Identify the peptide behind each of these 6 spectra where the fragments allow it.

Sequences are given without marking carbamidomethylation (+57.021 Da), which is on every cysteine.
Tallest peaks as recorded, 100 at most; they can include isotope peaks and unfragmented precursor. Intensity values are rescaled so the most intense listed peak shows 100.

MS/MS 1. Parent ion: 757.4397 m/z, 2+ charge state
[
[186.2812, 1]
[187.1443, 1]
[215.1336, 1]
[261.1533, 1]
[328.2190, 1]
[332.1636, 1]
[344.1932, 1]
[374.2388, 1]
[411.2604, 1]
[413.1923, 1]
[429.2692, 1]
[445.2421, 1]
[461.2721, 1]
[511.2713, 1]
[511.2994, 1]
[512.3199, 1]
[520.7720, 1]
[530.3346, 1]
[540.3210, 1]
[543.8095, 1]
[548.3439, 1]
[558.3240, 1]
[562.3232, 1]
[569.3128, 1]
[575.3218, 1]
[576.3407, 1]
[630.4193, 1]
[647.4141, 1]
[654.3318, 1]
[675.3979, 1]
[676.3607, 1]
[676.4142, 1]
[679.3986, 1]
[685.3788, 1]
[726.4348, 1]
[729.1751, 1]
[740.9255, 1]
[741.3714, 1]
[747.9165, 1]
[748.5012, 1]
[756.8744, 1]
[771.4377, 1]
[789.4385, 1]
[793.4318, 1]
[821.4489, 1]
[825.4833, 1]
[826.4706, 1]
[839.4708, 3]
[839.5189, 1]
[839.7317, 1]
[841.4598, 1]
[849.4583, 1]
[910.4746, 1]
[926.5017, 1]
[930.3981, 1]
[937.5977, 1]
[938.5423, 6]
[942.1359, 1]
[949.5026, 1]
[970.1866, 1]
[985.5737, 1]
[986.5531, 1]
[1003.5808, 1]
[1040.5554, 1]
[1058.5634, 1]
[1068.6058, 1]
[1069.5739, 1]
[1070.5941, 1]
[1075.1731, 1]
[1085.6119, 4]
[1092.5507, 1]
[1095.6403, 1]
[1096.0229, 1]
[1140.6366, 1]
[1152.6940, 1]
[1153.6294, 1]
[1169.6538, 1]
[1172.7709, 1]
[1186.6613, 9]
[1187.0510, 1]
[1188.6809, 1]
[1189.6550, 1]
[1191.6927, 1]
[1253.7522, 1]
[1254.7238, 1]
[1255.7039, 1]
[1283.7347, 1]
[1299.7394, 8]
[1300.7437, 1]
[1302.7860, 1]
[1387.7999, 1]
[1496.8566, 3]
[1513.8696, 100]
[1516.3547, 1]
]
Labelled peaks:
* 261.1533 = y2
* 374.2388 = y3
* 511.2994 = y4
* 839.4708 = y6
* 938.5423 = y7
* 1085.6119 = y8
* 1186.6613 = y9
* 1299.7394 = y10
* 328.2190 = b3
* 429.2692 = b4
* 576.3407 = b5
* 675.3979 = b6
* 1003.5808 = b8
* 1140.6366 = b9
* 411.2604 = b4-H2O
* 558.3240 = b5-H2O
* 771.4377 = b7-H2O
* 985.5737 = b8-H2O
* 986.5531 = b8-NH3
* 187.1443 = a2
* 548.3439 = a5
* 647.4141 = a6
* 1513.8696 = prec
* 461.2721 = int. ITFV
* 575.3218 = int. FVNK(hib)
* 1300.7437 = y10 isotope
Match: TLITFVNK(hib)HLNK
Est. probability: 85%
Next best: other (15%)
Modified residues: hydroxyisobutyrylation on K8
Molecular formula: C70H116N18O19

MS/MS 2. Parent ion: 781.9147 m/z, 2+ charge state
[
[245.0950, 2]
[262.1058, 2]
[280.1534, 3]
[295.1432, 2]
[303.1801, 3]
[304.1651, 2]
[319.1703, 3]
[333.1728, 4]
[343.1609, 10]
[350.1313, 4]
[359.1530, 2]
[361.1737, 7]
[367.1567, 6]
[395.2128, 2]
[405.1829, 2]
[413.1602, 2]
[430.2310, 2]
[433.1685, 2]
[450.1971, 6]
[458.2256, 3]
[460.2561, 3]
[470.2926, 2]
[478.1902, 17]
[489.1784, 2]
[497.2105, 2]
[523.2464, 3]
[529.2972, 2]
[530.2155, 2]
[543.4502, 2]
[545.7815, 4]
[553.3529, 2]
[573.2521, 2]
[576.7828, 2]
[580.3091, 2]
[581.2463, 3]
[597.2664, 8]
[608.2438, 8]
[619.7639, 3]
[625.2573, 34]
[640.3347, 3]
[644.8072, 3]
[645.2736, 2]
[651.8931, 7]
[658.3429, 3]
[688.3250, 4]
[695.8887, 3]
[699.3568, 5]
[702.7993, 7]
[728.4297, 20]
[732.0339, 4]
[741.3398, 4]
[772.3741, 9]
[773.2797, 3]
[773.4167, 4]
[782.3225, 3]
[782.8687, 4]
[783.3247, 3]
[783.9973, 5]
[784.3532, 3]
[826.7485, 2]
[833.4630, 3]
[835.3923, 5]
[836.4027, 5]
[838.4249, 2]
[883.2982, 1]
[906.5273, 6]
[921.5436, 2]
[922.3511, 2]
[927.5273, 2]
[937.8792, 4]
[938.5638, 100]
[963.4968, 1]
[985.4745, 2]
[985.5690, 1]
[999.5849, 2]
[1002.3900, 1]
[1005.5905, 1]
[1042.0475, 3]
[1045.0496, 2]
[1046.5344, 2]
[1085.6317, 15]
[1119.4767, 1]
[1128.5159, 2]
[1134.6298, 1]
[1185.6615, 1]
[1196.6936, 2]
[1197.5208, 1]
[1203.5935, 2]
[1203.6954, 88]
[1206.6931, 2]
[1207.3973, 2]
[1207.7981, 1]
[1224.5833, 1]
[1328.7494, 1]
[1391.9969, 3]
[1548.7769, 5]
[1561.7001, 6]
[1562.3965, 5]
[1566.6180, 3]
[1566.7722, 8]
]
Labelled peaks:
* 304.1651 = y2
* 728.4297 = y5
* 938.5638 = y7
* 1085.6317 = y8
* 350.1313 = b3
* 478.1902 = b4
* 625.2573 = b5
* 835.3923 = b7
* 921.5436 = y7-NH3
* 450.1971 = a4
* 597.2664 = a5
* 836.4027 = b7 isotope
Match: FSDQFPLPLK(hib)ER
Est. probability: 40%
Next best: other (60%)

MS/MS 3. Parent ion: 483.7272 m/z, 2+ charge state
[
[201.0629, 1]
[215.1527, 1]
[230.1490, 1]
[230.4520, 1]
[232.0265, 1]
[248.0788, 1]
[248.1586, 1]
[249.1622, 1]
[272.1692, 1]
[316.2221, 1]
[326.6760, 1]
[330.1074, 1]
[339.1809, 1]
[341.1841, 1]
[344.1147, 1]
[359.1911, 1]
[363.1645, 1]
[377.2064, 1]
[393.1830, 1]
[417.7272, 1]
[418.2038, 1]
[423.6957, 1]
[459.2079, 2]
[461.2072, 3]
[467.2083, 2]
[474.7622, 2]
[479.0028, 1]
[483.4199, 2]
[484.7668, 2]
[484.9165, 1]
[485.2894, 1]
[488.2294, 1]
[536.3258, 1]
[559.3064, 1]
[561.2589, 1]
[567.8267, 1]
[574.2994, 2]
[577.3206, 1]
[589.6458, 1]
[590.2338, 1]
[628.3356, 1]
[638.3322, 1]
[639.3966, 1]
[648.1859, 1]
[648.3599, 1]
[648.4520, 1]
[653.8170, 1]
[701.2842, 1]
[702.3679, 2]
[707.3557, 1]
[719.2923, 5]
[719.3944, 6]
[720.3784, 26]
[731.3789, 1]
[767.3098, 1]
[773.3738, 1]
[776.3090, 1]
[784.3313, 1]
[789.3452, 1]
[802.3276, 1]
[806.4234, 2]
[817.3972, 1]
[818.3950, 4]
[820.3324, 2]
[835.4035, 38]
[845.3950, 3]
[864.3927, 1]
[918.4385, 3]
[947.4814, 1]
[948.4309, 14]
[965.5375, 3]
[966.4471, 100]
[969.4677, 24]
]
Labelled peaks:
* 248.1586 = y2
* 377.2064 = y3
* 720.3784 = y5
* 835.4035 = y6
* 418.2038 = y6++
* 461.2072 = b3
* 719.2923 = b5
* 820.3324 = b6
* 230.1490 = y2-H2O
* 359.1911 = y3-H2O
* 488.2294 = y4-H2O
* 702.3679 = y5-H2O
* 817.3972 = y6-H2O
* 701.2842 = b5-H2O
* 802.3276 = b6-H2O
* 966.4471 = prec
* 459.2079 = int. DK(hib)E
Match: MDK(hib)EETK
Est. probability: 90%
Modified residues: hydroxyisobutyrylation on K3
Molecular formula: C39H67N9O17S

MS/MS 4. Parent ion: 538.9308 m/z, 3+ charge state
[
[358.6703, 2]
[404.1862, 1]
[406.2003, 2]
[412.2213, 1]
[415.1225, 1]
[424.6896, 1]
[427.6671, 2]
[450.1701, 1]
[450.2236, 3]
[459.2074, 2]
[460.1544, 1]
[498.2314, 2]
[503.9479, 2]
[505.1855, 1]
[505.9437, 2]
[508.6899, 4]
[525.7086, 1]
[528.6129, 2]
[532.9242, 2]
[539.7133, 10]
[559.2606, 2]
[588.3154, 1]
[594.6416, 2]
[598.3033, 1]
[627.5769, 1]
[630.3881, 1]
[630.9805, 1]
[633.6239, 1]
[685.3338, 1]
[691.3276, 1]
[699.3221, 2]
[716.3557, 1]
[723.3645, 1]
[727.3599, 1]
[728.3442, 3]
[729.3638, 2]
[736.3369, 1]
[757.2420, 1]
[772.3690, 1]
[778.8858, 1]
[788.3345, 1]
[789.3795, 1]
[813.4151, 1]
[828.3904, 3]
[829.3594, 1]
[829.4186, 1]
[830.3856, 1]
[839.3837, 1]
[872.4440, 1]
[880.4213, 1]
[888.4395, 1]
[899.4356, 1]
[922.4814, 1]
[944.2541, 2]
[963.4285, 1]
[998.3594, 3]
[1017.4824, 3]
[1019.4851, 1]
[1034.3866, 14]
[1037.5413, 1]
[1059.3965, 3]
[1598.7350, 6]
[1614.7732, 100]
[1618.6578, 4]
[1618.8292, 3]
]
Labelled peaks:
* 598.3033 = y4
* 727.3599 = y5
* 828.3904 = y6
* 899.4356 = y7
* 450.2236 = y7++
* 716.3557 = b5
* 358.6703 = b5++
* 888.4395 = b7
* 1017.4824 = b8
* 699.3221 = b5-NH3
* 532.9242 = prec-H2O+++
* 1614.7732 = prec
Match: K(lac)KEEEATEWQHK
Est. probability: 30%
Next best: KK(lac)EEEATEWQHK (5%); other (65%)

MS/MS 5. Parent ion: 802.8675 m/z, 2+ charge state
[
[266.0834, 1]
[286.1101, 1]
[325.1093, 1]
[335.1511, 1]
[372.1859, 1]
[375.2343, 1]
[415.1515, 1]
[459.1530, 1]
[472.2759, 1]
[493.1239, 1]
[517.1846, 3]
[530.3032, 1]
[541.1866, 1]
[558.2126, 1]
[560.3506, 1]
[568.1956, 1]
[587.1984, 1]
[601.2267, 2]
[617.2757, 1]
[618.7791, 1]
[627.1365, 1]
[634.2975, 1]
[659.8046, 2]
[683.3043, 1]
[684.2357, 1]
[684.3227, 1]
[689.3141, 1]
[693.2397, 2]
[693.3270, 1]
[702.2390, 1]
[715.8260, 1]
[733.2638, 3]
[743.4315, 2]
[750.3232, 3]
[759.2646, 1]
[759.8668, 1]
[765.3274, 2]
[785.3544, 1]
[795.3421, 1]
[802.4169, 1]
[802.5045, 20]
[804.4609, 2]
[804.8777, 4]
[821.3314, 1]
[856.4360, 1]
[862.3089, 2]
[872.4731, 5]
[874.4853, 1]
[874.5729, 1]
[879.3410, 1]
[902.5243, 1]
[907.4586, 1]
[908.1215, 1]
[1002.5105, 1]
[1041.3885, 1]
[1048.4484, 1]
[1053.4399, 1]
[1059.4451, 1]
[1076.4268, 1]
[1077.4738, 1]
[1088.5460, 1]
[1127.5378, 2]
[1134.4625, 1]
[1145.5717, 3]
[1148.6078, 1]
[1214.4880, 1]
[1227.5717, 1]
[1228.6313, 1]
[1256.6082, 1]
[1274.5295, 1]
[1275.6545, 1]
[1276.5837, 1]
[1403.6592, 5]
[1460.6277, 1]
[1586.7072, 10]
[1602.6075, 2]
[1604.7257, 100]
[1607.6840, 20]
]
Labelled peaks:
* 472.2759 = y4
* 743.4315 = y6
* 872.4731 = y7
* 1088.5460 = y9
* 1145.5717 = y10
* 1403.6592 = y12
* 517.1846 = b5
* 733.2638 = b7
* 862.3089 = b8
* 1256.6082 = y11-H2O
* 693.3270 = y12-H2O++
* 587.1984 = b6-NH3
* 1604.7257 = prec
Match: SNEEGSEEK(hib)GPEVK
Est. probability: 30%
Next best: SNEEGSEEKGPEVK(hib) (10%); other (60%)

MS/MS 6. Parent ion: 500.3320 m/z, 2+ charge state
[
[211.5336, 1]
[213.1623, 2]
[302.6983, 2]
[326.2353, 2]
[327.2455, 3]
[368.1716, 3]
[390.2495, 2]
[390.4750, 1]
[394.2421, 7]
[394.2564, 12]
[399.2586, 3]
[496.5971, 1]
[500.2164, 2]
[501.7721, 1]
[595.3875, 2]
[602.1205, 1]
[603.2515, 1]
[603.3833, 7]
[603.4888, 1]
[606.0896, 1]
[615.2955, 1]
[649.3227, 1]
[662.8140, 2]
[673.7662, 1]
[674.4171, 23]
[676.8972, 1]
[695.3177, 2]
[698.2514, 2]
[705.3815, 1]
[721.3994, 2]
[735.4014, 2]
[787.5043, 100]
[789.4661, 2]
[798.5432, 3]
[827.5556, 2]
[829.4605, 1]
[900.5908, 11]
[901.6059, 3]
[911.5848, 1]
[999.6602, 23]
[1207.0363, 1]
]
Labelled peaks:
* 603.3833 = y4
* 674.4171 = y5
* 787.5043 = y6
* 394.2564 = y6++
* 900.5908 = y7
* 213.1623 = b2
* 999.6602 = prec
* 399.2586 = int. LAK(hib)
Match: VLLAK(hib)TLR
Est. probability: 85%
Next best: other (15%)
Modified residues: hydroxyisobutyrylation on K5
Molecular formula: C46H86N12O12

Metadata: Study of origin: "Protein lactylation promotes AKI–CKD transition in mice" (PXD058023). Species sampled: Mus musculus. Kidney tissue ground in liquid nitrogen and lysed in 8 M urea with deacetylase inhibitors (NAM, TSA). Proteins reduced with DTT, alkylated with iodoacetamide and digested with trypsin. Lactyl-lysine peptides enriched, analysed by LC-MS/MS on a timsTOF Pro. Cleavage enzyme: trypsin. Analysis was carried out on timsTOF Pro. Peaks come from MaxQuant's processed lists, in which most multiply charged fragments are given as 1+.